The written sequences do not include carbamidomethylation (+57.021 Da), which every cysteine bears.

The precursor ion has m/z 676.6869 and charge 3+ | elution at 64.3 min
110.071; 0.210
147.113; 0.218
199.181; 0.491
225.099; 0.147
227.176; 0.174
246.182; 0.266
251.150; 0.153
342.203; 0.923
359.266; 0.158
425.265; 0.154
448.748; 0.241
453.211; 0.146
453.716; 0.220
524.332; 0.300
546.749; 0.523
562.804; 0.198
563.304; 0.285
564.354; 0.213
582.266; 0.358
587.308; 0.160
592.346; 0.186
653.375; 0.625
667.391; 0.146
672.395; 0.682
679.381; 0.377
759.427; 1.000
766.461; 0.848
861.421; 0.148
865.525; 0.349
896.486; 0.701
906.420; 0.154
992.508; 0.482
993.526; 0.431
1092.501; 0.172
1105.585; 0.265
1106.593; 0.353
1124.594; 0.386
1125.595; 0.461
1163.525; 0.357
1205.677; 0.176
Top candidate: AVHHAAFGDEGAVIEVLHR - good, 90%
Modifications: none
Precursor mass error: +2.5 ppm
Explained intensity: 39%
Bond coverage: 8 of 18
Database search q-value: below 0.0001
Organism: Homo sapiens
Neutral mass: 2027.039 Da
Ion assignments: 342.20 (int VIE) | 766.46 (y6) | 653.38 (y5) | 546.75 (b11²⁺) | 582.27 (b12²⁺) | 1163.53 (b12) | 865.53 (y7) | 524.33 (y4) | 453.72 (b9²⁺) | 110.07 (Imm-H) | 1092.50 (b11) | 587.31 (b6) | 906.42 (b9) | 425.27 (y3)

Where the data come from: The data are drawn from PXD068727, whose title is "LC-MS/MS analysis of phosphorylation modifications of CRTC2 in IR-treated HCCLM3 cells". The sample analysed here came from Homo sapiens. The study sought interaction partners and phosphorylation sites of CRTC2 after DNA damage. The sample: strain: HCCLM3; material: cells; treatment: ionizing irradiation; extract: CRTC2 pull-down, tryptic digest. Peptides were produced with trypsin as the protease. Acquisition: HCD on Orbitrap Eclipse.